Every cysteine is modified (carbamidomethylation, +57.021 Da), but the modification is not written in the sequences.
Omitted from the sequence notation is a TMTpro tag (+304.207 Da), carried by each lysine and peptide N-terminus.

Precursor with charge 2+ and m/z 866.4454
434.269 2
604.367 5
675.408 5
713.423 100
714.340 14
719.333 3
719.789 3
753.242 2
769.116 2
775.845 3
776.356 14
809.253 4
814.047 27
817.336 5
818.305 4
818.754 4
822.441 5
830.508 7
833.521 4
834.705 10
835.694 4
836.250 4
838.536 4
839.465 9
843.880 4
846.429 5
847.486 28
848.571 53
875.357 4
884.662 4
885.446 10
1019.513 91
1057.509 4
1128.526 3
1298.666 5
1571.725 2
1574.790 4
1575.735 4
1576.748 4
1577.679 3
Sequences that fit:
* EGLAGDGDPGAAIER | 0.90
PTMs: only the fixed ones | Theoretical neutral mass: 1730.8760 Da | Error: +0.2 ppm | Share of listed intensity explained: 53% | Bond coverage: 5 of 14 | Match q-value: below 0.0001 | From protein: Transcriptional regulator, TetR family (KY5_4157, A0A291QCJ8) | Residues: 74-88 | Measured neutral mass: 1730.876 Da | Stretches of unproven order: G2-L3, G5-D6, G7-D8, P9-R15
Labelled peaks: y7 (713.42) | b8 (1019.51) | b6 (847.49) | y9 (885.45) | b4 (675.41) | y14 (1298.67) | b3 (604.37) | y11 (1057.51) | y12 (1128.53) | b1 (434.27)

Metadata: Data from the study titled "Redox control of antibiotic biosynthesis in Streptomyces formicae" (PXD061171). Species sampled: Streptomyces formicae. Experimental condition: material: whole-cell biomass; medium: SFM agar; time: 5 days growth. Digestion was done with trypsin. MS/MS on Orbitrap Eclipse, fragmentation by CID.